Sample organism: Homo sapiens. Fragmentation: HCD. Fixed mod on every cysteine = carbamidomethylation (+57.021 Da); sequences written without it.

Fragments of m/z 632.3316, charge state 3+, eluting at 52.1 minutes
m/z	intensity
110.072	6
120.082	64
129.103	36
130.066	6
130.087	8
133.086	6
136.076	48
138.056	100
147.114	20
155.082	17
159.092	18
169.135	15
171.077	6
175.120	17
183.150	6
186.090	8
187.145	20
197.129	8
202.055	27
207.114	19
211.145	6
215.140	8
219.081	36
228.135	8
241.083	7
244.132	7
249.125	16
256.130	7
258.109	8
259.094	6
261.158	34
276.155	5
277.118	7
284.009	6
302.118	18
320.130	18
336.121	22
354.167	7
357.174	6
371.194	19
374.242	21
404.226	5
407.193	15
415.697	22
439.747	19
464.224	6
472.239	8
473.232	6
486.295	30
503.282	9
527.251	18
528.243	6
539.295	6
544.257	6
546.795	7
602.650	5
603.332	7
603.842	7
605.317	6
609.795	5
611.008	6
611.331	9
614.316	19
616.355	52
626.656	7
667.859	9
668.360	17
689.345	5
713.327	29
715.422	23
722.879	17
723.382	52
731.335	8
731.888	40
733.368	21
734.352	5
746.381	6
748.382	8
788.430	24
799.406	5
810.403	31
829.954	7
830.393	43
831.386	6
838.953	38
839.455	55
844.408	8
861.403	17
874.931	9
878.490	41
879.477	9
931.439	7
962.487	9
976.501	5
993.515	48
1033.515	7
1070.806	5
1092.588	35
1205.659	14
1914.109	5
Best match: AM(+15.99)TIQELVDYVNARQK
Estimated confidence: near certain, 99%
Theoretical neutral mass: 1893.9618 Da | Backbone bonds with an ion: 11 of 15 | From protein: Tyrosine-protein phosphatase non-receptor type 9 (PTPN9, P43378) | Neutral mass: 1893.973 Da | Order taken from the database: A1-M2, N12-Q15
Fragment assignments:
ion	m/z
y1	147.114
y5	616.355
y6	715.422
y7	878.490
y7++	439.747
y8	993.515
y9	1092.588
y9++	546.795
y10	1205.659
y10++	603.332
y11++	667.859
y12++	731.888
y13++	788.430
y14++	838.953
b2	219.081
b3	320.130
b15++	874.931
y1-H2O	129.103
y1-NH3	130.087
y12-H2O++	722.879
y12-NH3++	723.382
y14-H2O++	829.954
b2-CH4SO	155.082
b3-CH4SO	256.130
b3-H2O	302.118
precursor-NH3+++	626.656
IQE internal	371.194
TIQE internal	472.239
imm(Y)	136.076
y14++ isotope	839.455